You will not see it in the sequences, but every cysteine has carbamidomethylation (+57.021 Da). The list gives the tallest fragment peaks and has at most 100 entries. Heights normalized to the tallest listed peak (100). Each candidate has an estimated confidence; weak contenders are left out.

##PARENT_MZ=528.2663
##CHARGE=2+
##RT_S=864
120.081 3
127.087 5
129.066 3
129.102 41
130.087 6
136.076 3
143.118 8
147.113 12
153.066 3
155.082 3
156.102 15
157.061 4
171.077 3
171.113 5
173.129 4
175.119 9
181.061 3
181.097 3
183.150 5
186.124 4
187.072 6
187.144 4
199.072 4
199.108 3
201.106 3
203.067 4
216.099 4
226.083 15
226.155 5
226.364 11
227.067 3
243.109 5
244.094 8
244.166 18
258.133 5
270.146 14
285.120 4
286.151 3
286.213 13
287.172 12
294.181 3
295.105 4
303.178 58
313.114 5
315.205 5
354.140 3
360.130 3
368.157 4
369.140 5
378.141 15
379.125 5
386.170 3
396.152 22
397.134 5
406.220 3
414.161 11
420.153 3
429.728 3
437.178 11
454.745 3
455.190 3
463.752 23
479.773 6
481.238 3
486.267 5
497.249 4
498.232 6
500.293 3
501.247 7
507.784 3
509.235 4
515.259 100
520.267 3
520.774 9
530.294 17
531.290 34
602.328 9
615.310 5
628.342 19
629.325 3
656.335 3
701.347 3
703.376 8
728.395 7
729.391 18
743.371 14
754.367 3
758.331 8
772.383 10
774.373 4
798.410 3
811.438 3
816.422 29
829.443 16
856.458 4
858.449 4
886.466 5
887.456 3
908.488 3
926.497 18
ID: M[Oxidation]PT[Dehydrated]LEHTTK
Probability correct: 35%
Precursor neutral mass: 1054.518 Da
Identified fragments: [(129.102, "y1-H2O"), (130.087, "y1-NH3"), (147.113, "y1"), (181.097, "b2-CH4SO"), (406.220, "y7(2+)"), (454.745, "y8(2+)"), (486.267, "y4"), (615.310, "y5"), (728.395, "y6"), (811.438, "y7"), (908.488, "y8")]

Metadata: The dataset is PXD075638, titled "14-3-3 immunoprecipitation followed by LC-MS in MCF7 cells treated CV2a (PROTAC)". The origin of the sample is Homo sapiens. Recorded for this sample: strain: MCF7; material: cells; extract: pan-14-3-3 immunoprecipitation. Proteins were proteolysed with trypsin. Setup: Orbitrap Exploris 480, HCD.